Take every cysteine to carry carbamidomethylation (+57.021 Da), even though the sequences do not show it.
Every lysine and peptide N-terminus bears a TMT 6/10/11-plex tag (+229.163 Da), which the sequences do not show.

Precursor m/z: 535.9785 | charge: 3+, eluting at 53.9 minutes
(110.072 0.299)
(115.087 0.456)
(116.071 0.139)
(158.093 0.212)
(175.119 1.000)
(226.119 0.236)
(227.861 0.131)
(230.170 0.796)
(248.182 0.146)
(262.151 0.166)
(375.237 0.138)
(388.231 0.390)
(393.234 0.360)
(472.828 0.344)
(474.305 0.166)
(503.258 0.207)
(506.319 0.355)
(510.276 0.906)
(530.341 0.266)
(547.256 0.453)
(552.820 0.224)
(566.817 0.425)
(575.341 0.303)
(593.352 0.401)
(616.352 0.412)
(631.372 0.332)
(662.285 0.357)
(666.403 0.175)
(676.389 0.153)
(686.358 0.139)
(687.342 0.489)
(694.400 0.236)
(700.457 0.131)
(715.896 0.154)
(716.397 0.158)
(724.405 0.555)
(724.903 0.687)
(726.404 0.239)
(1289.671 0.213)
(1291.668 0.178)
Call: DSDDKIVLSR
Conf.: near certain
Chemical formula: C63[13C]8H122N16[15N]2O23
Monoisotopic mass: 1604.9139 Da
Precursor mass error: -0.2 ppm
Matched intensity: 45%
Assignments:
(110.072 0.299) n/a
(115.087 0.456) n/a
(116.071 0.139) n/a
(158.093 0.212) y1-NH3
(175.119 1.000) y1
(226.119 0.236) n/a
(227.861 0.131) n/a
(230.170 0.796) tag ion
(248.182 0.146) n/a
(262.151 0.166) y2
(375.237 0.138) y3
(388.231 0.390) n/a
(393.234 0.360) n/a
(472.828 0.344) y6 2+
(474.305 0.166) y4
(503.258 0.207) n/a
(506.319 0.355) n/a
(510.276 0.906) b5 2+
(530.341 0.266) y7 2+
(547.256 0.453) b3
(552.820 0.224) n/a
(566.817 0.425) b6 2+
(575.341 0.303) n/a
(593.352 0.401) n/a
(616.352 0.412) b7 2+
(631.372 0.332) y9 2+
(662.285 0.357) b4
(666.403 0.175) n/a
(676.389 0.153) n/a
(686.358 0.139) n/a
(687.342 0.489) n/a
(694.400 0.236) n/a
(700.457 0.131) n/a
(715.896 0.154) n/a
(716.397 0.158) n/a
(724.405 0.555) n/a
(724.903 0.687) n/a
(726.404 0.239) n/a
(1289.671 0.213) n/a
(1291.668 0.178) n/a

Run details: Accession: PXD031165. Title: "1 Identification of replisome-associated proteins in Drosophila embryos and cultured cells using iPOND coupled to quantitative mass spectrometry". Organism(s): Drosophila melanogaster. The peptides come from proteins digested with trypsin. Fragmentation used: HCD.